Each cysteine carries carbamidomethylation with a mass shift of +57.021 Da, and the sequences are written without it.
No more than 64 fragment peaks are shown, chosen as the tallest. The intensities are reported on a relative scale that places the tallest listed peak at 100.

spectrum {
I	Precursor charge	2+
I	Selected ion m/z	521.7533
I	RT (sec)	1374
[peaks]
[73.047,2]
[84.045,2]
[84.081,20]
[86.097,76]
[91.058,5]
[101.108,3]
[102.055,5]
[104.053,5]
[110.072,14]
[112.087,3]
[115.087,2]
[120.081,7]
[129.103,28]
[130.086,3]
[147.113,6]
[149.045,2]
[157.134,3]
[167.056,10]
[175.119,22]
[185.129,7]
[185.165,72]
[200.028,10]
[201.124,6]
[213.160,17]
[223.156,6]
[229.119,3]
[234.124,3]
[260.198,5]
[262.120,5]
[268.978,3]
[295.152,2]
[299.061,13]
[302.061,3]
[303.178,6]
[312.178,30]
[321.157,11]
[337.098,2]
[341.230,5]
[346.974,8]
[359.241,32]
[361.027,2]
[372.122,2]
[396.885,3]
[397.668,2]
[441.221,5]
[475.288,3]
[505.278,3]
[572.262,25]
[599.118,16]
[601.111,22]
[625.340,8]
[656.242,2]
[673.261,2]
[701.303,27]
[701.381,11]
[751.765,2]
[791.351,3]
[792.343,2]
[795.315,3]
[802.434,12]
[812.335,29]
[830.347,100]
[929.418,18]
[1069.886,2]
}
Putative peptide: LVEEMEHR
ID confidence: 0.99
Mods: none
Formula: C43H71N13O15S
Monoisotopic mass: 1041.4913 Da
Cleavages seen: 7 of 7
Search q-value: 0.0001
Measured neutral mass: 1041.492 Da
Residues the ladder does not order: none
Annotated peaks: {"y6": 830.35, "imm(L/I)": 86.10, "a2": 185.17, "y2": 312.18, "y6-H2O": 812.34, "y5": 701.30, "y4": 572.26, "y1": 175.12, "y7": 929.42, "b2": 213.16, "imm(H)": 110.07, "int. VE-CO": 201.12, "imm(E)": 102.06, "imm(M)": 104.05, "y3": 441.22, "int. VE": 229.12, "imm(R-NH3)": 112.09, "y2-NH3": 295.15, "imm(E-H2O)": 84.05}

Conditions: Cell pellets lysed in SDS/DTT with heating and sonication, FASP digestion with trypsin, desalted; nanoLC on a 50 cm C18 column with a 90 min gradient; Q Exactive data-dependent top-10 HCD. Recorded for this sample: organism: Treponema phagedenis; material: cell pellet. Digested with trypsin. Mass spectrometer used: Q Exactive.